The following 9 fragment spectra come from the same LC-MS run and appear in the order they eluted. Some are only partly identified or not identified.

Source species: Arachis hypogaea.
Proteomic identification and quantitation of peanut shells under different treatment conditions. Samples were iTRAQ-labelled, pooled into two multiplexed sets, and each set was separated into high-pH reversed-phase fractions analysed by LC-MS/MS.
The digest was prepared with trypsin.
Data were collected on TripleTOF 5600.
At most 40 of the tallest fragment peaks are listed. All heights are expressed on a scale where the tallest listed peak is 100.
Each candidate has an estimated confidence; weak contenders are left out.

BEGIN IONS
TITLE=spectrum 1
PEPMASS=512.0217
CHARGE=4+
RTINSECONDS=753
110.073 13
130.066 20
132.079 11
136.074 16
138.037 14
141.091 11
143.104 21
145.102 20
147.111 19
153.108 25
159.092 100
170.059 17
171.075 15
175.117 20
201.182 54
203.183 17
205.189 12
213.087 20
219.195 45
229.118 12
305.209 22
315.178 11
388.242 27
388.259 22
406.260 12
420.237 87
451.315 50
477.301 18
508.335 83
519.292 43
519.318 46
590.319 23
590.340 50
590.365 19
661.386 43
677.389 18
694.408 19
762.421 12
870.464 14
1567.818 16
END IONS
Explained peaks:
- y1 +K(+304.21), 451.315
- y2 +G, 508.335
- y3 +W, 694.408
- b1 +(+304.21)-D, 420.237
- b3 +VA, 590.340
- b4 +A, 661.386
- b5 +T, 762.421
- y3-17, 677.389
- immonium W, 159.092
- whole tag, 305.209
Best candidate: (+304.21)-DVAATSGAEGGEWGK(+304.21) picked at isotope +2
Reliability: near certain
Mods: an iTRAQ 8-plex tag on the N-terminus and an iTRAQ 8-plex tag on K15
Observed mass: 2044.058 Da (M+2 peak)

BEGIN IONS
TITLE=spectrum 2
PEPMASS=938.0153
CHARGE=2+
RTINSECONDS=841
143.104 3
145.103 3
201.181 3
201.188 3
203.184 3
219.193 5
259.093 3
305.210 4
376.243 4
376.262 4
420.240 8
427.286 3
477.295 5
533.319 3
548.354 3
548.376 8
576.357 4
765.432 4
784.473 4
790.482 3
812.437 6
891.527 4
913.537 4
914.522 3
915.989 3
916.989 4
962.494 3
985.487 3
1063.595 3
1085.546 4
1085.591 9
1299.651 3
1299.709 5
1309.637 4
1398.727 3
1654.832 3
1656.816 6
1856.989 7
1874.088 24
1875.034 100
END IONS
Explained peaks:
- y2 +PK(+304.21), 548.376
- y5 +E(+21.98)LT, 913.537
- y7 +GD, 1085.591
- y9 +VD, 1299.651
- y10 +V, 1398.727
- b1 +(+304.21)-A, 376.243
- b2 +T, 477.295
- b3 +V, 576.357
- b7, 962.494
- b10-18, 1309.637
- whole tag, 305.210
Best candidate: (+304.21)-ATVVDGDELTPK(+304.21) with a sodium ion in place of a proton (+21.982 Da) (unlocalised)
Reliability: very likely
Observed mass: 1874.016 Da

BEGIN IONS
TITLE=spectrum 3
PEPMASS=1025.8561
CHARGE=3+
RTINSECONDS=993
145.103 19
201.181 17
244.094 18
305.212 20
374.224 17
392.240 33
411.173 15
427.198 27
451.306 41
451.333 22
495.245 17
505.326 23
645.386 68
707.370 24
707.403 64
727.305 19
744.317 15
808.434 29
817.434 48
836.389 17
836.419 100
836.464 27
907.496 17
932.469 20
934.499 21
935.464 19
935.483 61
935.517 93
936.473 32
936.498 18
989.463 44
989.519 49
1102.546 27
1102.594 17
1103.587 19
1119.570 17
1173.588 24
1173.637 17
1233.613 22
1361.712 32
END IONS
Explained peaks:
- y1 +K(+304.21), 451.306
- y3 +GH, 645.386
- y5 +GN(+0.98), 817.434
- y11^2, 707.403
- b1 +(+304.21)-S, 392.240
- b2 +I, 505.326
- b4 +SD, 707.370
- b5 +E, 836.419
- b6 +V, 935.483
- b8 +PS, 1119.570
- b9 +N, 1233.613
- a6, 907.496
Best candidate: (+304.21)-SISDEVPSNQGGADQLAIGNGN(+0.98)GHK(+304.21) picked at isotope +1
Reliability: very likely
Mods: an iTRAQ 8-plex tag on the N-terminus, deamidation on N22 and an iTRAQ 8-plex tag on K25
Observed mass: 3074.546 Da (M+1 peak)

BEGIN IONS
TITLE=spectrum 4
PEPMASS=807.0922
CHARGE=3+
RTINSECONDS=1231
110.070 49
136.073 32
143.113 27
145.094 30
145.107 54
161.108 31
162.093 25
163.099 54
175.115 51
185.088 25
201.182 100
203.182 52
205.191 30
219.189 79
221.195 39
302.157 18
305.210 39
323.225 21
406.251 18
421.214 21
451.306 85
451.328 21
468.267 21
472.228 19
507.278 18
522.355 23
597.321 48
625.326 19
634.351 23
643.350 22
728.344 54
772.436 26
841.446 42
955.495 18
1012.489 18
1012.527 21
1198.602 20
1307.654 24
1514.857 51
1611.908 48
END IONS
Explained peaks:
- y1 +K(+304.21), 451.306
- y4 +GYT, 772.436
- b1 +(+304.21)-Y, 468.267
- b2 +E, 597.321
- b3 +M, 728.344
- b4 +L, 841.446
- b6 +GG, 955.495
- b7 +G, 1012.489
- immonium H, 110.070
- immonium Y, 136.073
- whole tag, 305.210
Best candidate: (+304.21)-YEMLGGGANVVNHGYTK(+304.21) picked at isotope +1
Reliability: likely
Not ruled out: (+304.21)-YEMLGGGANVVN(+0.98)HGYTK(+304.21) [long shot]; (+304.21)-YEMLGGGAN(+0.98)VVNHGYTK(+304.21) [long shot]
Deamidation and a 13C precursor both add about 1 Da.
Observed mass: 2418.255 Da (M+1 peak)

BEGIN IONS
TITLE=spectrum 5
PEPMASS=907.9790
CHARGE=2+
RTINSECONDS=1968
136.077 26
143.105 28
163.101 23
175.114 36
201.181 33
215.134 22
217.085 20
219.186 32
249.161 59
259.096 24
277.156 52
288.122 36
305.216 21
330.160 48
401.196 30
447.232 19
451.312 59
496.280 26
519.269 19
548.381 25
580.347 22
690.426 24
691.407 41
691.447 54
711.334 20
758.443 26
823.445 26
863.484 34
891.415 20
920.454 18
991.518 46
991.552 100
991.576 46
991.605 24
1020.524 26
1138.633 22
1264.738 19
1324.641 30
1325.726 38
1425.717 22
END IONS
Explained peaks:
- y1 +K(+304.21), 451.312
- y6, 991.552
- y6^2, 496.280
- y7 +F, 1138.633
- y10 +TGE, 1425.717
- b2 +YI, 277.156
- a2, 249.161
- TGE internal, 288.122
- immonium Y, 136.077
Best candidate: YIITGEFPAGWEK(+304.21)
Reliability: likely
Observed mass: 1813.943 Da

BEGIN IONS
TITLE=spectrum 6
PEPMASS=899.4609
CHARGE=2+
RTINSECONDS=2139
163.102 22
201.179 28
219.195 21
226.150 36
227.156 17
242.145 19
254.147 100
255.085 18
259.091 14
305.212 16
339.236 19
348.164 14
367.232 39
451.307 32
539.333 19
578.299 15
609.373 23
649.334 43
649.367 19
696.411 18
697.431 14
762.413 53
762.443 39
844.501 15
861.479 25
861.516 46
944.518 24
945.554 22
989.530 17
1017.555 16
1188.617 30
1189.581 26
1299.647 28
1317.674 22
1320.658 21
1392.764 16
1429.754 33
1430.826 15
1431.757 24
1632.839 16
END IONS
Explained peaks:
- b3 +(+304.21)-SDA, 578.299
- b4 +A, 649.334
- b5 +L, 762.443
- b10, 1320.658
- b13 +LQA, 1632.839
- whole tag, 305.212
Best candidate: (+304.21)-SDAALVQDSELQAF
Reliability: long shot
Not ruled out: (+304.21)-SDAAIVQDSELQAF [long shot]
Mass alone cannot separate the I and L versions.
Observed mass: 1796.907 Da

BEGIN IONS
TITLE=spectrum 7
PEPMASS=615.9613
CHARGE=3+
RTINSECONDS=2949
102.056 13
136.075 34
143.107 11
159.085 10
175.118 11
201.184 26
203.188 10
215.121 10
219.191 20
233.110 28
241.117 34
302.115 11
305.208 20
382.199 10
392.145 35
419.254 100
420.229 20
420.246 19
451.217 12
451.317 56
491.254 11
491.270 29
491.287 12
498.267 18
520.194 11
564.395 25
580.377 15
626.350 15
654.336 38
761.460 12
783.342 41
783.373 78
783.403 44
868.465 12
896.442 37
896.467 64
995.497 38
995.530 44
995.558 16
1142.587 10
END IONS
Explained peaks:
- y2 +VD, 233.110
- b1 +(+304.21)-D, 420.246
- b2 +A, 491.270
- b3 +Y, 654.336
- b4 +E, 783.373
- b5 +L, 896.467
- b6 +V, 995.530
- b7 +F, 1142.587
- a3, 626.350
- a5, 868.465
- immonium Y, 136.075
- whole tag, 305.208
Best candidate: (+304.21)-DAYELVFEDAGVVD
Reliability: near certain
Mods: an iTRAQ 8-plex tag on the N-terminus
Observed mass: 1844.862 Da

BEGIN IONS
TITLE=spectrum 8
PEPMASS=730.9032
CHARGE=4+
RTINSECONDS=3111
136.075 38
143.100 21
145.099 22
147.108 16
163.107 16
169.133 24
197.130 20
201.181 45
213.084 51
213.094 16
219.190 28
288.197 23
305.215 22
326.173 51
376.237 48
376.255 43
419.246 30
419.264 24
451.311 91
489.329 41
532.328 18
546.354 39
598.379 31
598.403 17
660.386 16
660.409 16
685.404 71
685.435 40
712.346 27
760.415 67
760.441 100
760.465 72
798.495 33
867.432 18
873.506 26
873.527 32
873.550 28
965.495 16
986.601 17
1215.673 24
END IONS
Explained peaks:
- y1 +K(+304.21), 451.311
- y2 +F, 598.379
- y3 +S, 685.404
- y4 +I, 798.495
- b2 +(+304.21)-AI, 489.329
- b3 +G, 546.354
- b5 +VD, 760.441
- b6 +L, 873.527
- b7 +L, 986.601
- b9 +NN(+0.98), 1215.673
Best candidate: (+304.21)-AIGVDLLNN(+0.98)PDLVATDPVISFK(+304.21)
Reliability: toss-up
Not ruled out: (+304.21)-AIGVDLLN(+0.98)NPDLVATDPVISFK(+304.21) [long shot]
Too few site-determining ions to place the modification firmly.
Observed mass: 2919.584 Da

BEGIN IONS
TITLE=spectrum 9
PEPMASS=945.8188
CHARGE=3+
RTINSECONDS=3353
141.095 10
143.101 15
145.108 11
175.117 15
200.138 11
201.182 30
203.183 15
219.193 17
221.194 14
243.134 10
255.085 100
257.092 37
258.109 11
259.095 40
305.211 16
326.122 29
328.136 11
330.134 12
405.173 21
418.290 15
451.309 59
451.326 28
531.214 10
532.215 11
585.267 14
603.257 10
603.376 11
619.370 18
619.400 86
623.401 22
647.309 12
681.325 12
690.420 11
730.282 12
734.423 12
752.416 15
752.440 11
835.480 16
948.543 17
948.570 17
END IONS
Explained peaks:
- y1 +K(+304.21), 451.326
- y3 +TA, 623.401
- y4 +E, 752.440
- b5, 585.267
- y4-18, 734.423
- b6-17, 681.325
- a2, 200.138
- whole tag, 305.211
Best candidate: NLNQDILDEVIEVSSDEAVETAK(+304.21)
Reliability: toss-up
Observed mass: 2834.435 Da